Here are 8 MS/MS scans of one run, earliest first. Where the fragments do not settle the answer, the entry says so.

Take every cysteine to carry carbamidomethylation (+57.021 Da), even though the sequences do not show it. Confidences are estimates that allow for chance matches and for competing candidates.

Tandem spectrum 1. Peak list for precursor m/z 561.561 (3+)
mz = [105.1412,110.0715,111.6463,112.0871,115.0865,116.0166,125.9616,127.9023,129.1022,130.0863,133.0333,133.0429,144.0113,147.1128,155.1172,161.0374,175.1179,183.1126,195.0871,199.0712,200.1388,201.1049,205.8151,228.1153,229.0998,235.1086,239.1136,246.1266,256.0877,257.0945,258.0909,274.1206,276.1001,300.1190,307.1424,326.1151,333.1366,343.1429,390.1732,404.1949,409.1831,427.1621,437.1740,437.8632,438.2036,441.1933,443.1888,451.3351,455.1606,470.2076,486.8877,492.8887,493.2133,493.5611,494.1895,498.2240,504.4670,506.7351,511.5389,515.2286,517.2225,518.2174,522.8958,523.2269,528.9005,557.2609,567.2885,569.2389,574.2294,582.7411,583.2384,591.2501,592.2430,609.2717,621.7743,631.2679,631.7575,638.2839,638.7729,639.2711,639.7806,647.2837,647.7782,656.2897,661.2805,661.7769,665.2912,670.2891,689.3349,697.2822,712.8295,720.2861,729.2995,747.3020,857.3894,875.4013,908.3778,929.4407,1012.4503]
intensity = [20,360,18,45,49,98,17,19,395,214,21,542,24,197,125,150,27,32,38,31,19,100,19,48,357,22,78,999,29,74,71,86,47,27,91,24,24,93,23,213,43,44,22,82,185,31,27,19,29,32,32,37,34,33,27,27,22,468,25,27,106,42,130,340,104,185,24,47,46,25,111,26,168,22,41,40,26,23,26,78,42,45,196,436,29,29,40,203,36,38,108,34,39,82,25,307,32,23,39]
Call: CLS[Phospho]ETHGEREPCK - very strong, 99%
Modified residues: phosphorylation on S3
Matched intensity: 58%
Taxon: Homo sapiens
Residues the ladder does not order: C1-L2, G7-E8, R9-E10
Explained peaks: immonium H 110.0715 | immonium R-NH3 112.0871 | y1-H2O 129.1022 | y1-NH3 130.0863 | a1 133.0429 | y1 147.1128 | int HG 195.0871 | int TH 239.1136 | a2 246.1266 | int PC 258.0909 | b2 274.1206 | y2 307.1424 | b3-H3PO4 343.1429 | y3 404.1949 | y7²⁺ 438.2036 | y8-NH3²⁺ 498.2240 | y8²⁺ 506.7351 | y4-H2O 515.2286 | p-H3PO4³⁺ 528.9005 | y9²⁺ 557.2609 | b10-H3PO4²⁺ 591.2501 | y10²⁺ 621.7743 | b11-H3PO4²⁺ 639.7806 | y11-H3PO4²⁺ 656.2897 | y5 689.3349 | y12-H3PO4²⁺ 712.8295 | y7-H2O 857.3894 | y7 875.4013 | y8 1012.4503

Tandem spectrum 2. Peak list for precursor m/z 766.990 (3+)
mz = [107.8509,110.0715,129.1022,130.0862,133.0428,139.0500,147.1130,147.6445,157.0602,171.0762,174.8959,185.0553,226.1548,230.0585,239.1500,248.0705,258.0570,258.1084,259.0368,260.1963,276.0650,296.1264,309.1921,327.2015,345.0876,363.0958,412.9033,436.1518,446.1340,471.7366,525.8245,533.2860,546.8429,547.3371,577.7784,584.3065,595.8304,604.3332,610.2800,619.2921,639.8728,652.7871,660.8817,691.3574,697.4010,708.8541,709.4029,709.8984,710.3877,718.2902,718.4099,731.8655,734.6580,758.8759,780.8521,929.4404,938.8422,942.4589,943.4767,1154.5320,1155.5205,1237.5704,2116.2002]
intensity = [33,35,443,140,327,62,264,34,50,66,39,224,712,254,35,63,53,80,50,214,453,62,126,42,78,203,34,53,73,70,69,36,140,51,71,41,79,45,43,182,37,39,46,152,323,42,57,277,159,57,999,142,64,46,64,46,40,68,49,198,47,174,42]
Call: CDSTSSTPKT[Phospho]PDGGHSSQEIK - very strong, 99%
Modified residues: phosphorylation on T10
Matched intensity: 44%
Taxon: Homo sapiens
Residues the ladder does not order: C1-D2, T4-T7, P8-T10, P11-D12, G13-H15, S17-E19
Explained peaks: immonium H 110.0715 | y1-H2O 129.1022 | y1-NH3 130.0862 | a1 133.0428 | y1 147.1130 | a2 248.0705 | b2-H2O 258.0570 | y2 260.1963 | b2 276.0650 | int TPK-H2O 309.1921 | int TPK 327.2015 | b3-H2O 345.0876 | b3 363.0958 | b4-H2O 446.1340 | y9²⁺ 471.7366 | y11²⁺ 577.7784 | y5 604.3332 | y12-H3PO4²⁺ 619.2921 | y6 691.3574 | y14-H3PO4²⁺ 731.8655 | y14²⁺ 780.8521 | y9 942.4589 | y11 1154.5320 | y12-H3PO4 1237.5704

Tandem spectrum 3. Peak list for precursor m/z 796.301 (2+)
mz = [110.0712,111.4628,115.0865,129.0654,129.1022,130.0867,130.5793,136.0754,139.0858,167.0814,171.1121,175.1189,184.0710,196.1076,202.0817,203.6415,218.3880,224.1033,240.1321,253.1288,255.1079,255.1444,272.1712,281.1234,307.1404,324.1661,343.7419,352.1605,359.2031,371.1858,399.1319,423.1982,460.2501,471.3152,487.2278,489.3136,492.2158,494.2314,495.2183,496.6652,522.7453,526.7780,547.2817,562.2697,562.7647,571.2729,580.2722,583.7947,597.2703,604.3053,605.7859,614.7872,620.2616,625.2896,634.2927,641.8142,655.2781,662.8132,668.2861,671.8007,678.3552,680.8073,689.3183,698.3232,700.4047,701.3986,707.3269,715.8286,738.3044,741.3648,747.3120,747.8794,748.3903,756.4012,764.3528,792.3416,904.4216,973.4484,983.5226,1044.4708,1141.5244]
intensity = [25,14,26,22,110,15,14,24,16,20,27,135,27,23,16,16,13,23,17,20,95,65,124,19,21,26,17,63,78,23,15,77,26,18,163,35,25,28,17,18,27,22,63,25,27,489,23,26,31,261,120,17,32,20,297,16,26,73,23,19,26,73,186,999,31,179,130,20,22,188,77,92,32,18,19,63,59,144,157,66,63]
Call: AGGS[Phospho]PAS[Phospho]YHGSTSPR - very strong, 99%
Modified residues: phosphorylation on S4 and phosphorylation on S7
Matched intensity: 41%
Residues the ladder does not order: A1-G2, G3-S4, P5-S7
Explained peaks: immonium H 110.0712 | b2 129.0654 | immonium Y 136.0754 | y1 175.1189 | b4-H3PO4 255.1079 | y2-NH3 255.1444 | y2 272.1712 | b5-H3PO4 352.1605 | y3 359.2031 | y7²⁺ 371.1858 | b6-H3PO4 423.1982 | y4 460.2501 | y9-H3PO4²⁺ 487.2278 | y10-H3PO4²⁺ 522.7453 | y5 547.2817 | y11-H3PO4²⁺ 571.2729 | y6 604.3053 | y11²⁺ 620.2616 | y7 741.3648 | p-H3PO4²⁺ 747.3120 | y8 904.4216 | y9-H3PO4 973.4484 | y10-H3PO4 1044.4708 | y11-H3PO4 1141.5244

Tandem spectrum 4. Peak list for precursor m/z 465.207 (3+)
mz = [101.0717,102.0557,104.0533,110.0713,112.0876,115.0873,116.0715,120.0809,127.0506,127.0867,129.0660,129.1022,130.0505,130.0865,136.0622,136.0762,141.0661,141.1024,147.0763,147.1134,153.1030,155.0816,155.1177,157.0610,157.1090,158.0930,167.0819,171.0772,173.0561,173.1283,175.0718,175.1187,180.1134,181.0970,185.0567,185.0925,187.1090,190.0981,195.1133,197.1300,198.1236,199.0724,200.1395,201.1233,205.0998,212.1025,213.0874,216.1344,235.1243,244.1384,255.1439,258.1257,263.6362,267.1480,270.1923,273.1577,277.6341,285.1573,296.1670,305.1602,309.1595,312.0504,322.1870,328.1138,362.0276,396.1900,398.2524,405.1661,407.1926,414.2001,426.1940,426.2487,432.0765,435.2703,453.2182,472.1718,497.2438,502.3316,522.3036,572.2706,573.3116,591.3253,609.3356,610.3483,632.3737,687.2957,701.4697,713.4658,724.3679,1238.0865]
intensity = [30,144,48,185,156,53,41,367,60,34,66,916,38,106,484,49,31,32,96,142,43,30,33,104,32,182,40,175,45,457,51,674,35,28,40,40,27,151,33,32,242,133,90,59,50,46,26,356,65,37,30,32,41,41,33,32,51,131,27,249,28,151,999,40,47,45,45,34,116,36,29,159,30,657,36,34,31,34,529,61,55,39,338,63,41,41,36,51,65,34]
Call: SKSET[Phospho]GDSSIFR - weak, 40%; else SKS[Phospho]ETGDSSIFR - very weak, 35%; else S[Phospho]KSETGDSSIFR - very weak, 25%
The doubt is over which residue is modified.
Taxon: Homo sapiens
Explained peaks for the first candidate: immonium E 102.0557 | immonium R-NH3 112.0876 | immonium F 120.0809 | int SS-CO 147.0763 | int SS-H2O 157.0610 | y1-H2O 157.1090 | y1-NH3 158.0930 | int GD 173.0561 | int SI-CO 173.1283 | int SS 175.0718 | y1 175.1187 | b2-H2O 198.1236 | int SI 201.1233 | b2 216.1344 | b5-H3PO4²⁺ 258.1257 | b3-H2O 285.1573 | y5-H2O²⁺ 296.1670 | y2-NH3 305.1602 | y2 322.1870 | b4-H2O 414.2001 | y3 435.2703 | y4 522.3036 | b6-H3PO4 572.2706 | y5-H2O 591.3253 | y5 609.3356 | b7-H3PO4 687.2957 | y6 724.3679

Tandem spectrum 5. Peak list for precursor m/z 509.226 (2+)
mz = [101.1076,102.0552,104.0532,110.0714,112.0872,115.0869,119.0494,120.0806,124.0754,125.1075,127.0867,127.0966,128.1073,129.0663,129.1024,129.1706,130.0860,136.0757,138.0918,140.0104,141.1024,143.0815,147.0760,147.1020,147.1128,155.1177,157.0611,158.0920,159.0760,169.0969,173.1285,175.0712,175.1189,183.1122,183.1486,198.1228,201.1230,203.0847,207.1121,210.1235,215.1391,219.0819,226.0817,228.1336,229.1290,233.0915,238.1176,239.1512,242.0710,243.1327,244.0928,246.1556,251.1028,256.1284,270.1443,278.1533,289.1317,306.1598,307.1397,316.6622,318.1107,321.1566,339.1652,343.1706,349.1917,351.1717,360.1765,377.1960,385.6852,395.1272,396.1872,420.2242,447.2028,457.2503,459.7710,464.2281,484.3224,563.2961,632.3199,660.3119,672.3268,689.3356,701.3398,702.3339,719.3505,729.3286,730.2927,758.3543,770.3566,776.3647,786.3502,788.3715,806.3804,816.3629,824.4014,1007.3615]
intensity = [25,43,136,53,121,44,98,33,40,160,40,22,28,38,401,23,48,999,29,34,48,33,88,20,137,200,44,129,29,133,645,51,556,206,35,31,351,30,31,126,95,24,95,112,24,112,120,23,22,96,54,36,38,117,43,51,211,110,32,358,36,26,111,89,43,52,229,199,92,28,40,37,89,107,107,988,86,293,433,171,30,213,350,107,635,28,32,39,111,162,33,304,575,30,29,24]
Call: LSSS[Phospho]VSAMR - very strong, 99%
Modified residues: phosphorylation on S4
Matched intensity: 49%
Taxon: Homo sapiens
Residues the ladder does not order: L1-S2
Explained peaks: immonium M 104.0532 | immonium R-NH3 112.0872 | int SS-CO 147.0760 | int SS-H2O 157.0611 | y1-NH3 158.0920 | int SA 159.0760 | a2 173.1285 | int SS 175.0712 | y1 175.1189 | b2-H2O 183.1122 | b2 201.1230 | int AM 203.0847 | b3-H2O 270.1443 | y2-NH3 289.1317 | y2 306.1598 | y6-H3PO4²⁺ 316.6622 | y3 377.1960 | y4-NH3 447.2028 | y4 464.2281 | y5 563.2961 | y6-H3PO4 632.3199 | y7-H3PO4 719.3505 | y6 730.2927 | y8-H3PO4 806.3804

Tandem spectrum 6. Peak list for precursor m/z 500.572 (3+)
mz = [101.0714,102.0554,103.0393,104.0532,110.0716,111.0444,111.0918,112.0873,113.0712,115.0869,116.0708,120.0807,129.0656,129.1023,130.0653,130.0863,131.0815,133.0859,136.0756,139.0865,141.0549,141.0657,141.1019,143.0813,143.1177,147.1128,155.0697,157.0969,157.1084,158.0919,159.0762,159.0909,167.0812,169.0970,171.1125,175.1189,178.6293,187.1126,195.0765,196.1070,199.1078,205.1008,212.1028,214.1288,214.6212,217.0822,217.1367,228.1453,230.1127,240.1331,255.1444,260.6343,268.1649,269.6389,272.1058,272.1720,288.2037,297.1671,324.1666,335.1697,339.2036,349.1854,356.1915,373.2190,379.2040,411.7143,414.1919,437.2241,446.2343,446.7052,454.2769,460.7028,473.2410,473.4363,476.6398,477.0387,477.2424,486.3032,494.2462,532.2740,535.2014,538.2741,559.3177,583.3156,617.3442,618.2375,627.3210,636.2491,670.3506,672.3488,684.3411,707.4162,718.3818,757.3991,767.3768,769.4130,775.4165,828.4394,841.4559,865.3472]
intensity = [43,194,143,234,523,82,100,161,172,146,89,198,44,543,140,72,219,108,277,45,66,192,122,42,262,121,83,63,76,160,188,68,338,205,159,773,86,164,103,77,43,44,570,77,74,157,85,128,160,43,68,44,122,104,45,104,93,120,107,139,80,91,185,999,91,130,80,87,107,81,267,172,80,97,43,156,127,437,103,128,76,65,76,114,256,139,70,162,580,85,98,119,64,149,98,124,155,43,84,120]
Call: RAS[Phospho]GTTAGTMLPTR - strong, 95%
Modified residues: phosphorylation on S3
Matched intensity: 34%
Taxon: Homo sapiens
Residues the ladder does not order: R1-A2, S3-A7, G8-T9, P12-T13
Explained peaks: immonium M 104.0532 | immonium R-NH3 112.0873 | y1-H2O 157.1084 | y1-NH3 158.0919 | y1 175.1189 | y3²⁺ 187.1126 | int TAG-H2O 212.1028 | b2 228.1453 | int TAG 230.1127 | b3-H3PO4 297.1671 | y3-NH3 356.1915 | y3 373.2190 | y7-H2O²⁺ 379.2040 | y4 486.3032 | b5-H2O 535.2014 | y5 617.3442 | b7-H3PO4 627.3210 | b6-H2O 636.2491 | b8-H3PO4 684.3411 | y7-H2O 757.3991 | y7 775.4165 | y8-H2O 828.4394

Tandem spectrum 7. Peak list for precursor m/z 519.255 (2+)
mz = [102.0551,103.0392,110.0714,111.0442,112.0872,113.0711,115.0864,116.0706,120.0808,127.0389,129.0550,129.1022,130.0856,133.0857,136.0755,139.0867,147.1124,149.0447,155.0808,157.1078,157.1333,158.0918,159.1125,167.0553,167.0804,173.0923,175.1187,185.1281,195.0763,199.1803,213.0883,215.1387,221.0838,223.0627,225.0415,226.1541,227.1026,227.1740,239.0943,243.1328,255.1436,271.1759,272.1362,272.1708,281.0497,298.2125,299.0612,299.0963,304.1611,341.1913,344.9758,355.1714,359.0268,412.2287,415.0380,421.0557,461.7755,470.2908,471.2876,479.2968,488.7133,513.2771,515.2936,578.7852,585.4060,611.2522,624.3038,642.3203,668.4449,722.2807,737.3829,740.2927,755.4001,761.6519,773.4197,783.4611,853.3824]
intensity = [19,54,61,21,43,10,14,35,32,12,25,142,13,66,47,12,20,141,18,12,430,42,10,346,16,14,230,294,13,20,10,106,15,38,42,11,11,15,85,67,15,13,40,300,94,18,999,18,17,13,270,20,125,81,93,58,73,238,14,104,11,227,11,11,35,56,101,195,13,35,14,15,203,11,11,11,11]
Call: ALLETAS[Phospho]PR - strong, 95%
Modified residues: phosphorylation on S7
Matched intensity: 36%
Taxon: Homo sapiens
Residues the ladder does not order: A1-L2, T5-S7
Explained peaks: immonium E 102.0551 | immonium R-NH3 112.0872 | y1-H2O 157.1078 | a2 157.1333 | y1-NH3 158.0918 | y1 175.1187 | b2 185.1281 | y2-NH3 255.1436 | y2 272.1708 | b3 298.2125 | y3-H3PO4 341.1913 | y4-H3PO4 412.2287 | y5-H3PO4 513.2771 | y5 611.2522 | y6-H3PO4 642.3203 | y6-H2O 722.2807 | y6 740.2927 | y7-H3PO4 755.4001 | y7 853.3824

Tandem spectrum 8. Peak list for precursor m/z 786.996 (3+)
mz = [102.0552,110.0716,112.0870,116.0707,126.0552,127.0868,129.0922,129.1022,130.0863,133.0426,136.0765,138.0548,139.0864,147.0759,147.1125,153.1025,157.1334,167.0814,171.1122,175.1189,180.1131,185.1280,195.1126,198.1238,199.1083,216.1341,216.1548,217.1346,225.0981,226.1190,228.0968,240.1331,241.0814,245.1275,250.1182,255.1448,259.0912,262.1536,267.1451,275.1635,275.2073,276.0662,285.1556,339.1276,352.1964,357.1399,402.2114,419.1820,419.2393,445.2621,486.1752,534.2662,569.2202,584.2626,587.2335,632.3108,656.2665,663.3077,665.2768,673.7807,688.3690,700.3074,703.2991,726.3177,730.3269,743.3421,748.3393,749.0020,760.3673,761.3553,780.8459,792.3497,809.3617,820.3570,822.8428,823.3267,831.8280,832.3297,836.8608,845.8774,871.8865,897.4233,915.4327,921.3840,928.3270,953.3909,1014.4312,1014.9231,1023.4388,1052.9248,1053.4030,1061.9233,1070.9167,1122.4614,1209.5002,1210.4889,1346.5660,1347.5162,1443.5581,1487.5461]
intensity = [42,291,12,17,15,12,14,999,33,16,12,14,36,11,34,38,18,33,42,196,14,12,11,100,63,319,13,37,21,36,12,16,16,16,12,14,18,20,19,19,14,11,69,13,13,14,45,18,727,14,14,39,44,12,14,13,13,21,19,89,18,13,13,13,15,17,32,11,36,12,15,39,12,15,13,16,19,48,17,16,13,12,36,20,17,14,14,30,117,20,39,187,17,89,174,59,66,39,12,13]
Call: SKS[Phospho]ASEETLHSSNEEEDPFR - moderate, 75%; else SKSAS[Phospho]EETLHSSNEEEDPFR - very weak, 25%
The doubt is over which residue is modified.
Taxon: Homo sapiens
Explained peaks for the first candidate: immonium E 102.0552 | immonium H 110.0716 | immonium R-NH3 112.0870 | y1 175.1189 | b2-H2O 198.1238 | b2-NH3 199.1083 | b2 216.1341 | int PF-CO 217.1346 | int HS 225.0981 | int EE-H2O 241.0814 | int PF 245.1275 | int EE 259.0912 | b3-H3PO4 285.1556 | int TLH 352.1964 | y3-NH3 402.2114 | y3 419.2393 | y4 534.2662 | y5 663.3077 | y11-NH3²⁺ 665.2768 | y11²⁺ 673.7807 | y12²⁺ 730.3269 | y13²⁺ 780.8459 | y6 792.3497 | y14-NH3²⁺ 836.8608 | b9-H3PO4 915.4327 | y7 921.3840 | y16²⁺ 953.3909 | y18-H3PO4²⁺ 1023.4388 | y9 1122.4614 | y10 1209.5002 | y11 1346.5660

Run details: The sample derives from Homo sapiens. Phosphoproteomics of human multiple myeloma cell lines to study RAS-related signaling. Here two lines, MM.1S and AMO-1, are profiled in three biological replicates each, label-free. The sample: health: multiple myeloma; strain: AMO-1; extract: phosphopeptide enrichment (Fe3+-IMAC). Enzyme: trypsin. Acquisition: HCD on Q Exactive Plus.